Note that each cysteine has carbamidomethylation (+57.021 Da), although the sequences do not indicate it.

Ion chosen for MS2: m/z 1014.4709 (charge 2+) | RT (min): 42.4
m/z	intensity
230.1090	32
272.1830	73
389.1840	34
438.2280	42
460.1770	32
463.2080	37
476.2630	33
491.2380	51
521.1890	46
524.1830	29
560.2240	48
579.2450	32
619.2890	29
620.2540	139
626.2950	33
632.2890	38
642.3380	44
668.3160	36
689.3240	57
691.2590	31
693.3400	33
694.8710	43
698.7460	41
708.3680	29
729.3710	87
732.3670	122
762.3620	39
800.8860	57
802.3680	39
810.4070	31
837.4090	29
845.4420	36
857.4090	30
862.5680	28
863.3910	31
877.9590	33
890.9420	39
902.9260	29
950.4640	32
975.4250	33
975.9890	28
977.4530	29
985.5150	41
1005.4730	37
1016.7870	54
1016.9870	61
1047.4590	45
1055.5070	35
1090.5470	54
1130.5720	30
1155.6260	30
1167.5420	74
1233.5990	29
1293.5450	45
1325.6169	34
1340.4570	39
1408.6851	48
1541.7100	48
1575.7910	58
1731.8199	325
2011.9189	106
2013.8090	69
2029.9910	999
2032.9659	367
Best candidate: no confident match
Observed mass: 2026.927 Da

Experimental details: The biological source of the sample is Flavobacterium johnsoniae. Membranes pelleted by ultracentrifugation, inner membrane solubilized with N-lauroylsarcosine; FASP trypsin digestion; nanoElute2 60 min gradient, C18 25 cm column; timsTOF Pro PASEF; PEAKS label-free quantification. Enzymatic digestion was performed using trypsin. Which instrument? timsTOF Pro.